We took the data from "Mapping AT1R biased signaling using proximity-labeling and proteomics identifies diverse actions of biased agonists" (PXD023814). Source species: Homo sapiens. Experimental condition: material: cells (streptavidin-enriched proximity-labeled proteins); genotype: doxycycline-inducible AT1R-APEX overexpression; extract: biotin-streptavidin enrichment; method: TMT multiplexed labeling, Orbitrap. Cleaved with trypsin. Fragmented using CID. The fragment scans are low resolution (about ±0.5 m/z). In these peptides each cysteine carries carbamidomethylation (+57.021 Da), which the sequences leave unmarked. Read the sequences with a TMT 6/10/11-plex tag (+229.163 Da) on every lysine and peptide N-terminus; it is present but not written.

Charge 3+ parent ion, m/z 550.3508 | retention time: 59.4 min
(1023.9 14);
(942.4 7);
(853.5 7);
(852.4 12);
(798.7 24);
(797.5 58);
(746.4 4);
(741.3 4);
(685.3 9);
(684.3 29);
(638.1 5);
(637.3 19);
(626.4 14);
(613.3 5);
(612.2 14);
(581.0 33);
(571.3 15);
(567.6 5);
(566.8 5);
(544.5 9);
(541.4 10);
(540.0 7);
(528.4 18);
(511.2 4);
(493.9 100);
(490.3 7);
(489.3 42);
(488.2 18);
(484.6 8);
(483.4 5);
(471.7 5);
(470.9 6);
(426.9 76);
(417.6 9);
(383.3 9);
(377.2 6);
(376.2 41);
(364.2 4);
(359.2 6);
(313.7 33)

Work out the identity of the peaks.
376.2 y1+ | 489.3 y2+ | 626.4 y3+ | 313.7 y3++ | 852.4 y5+ | 426.9 y5++ | 483.4 y6++ | 540.0 y7++ | 571.3 b3+ | 684.3 b4+ | 797.5 b5+ | 581.0 b8++ | 637.3 b9++ | 359.2 y1-NH3+ | 544.5 parent-H2O+++ | 377.2 y1+ 13C | 490.3 y2+ 13C | 685.3 b4+ 13C | 798.7 b5+ 13C | 853.5 y5+ 13C

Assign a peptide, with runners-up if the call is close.
IVEILPEHLK
Match probability: 99%
Lower-ranked matches: none close

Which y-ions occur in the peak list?
y1, y2, y3, y5, y6 and y7.

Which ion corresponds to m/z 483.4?
The peak at m/z 483.4 comes from y6++, that is, the last 6 residues (LPEHLK), charge 2+.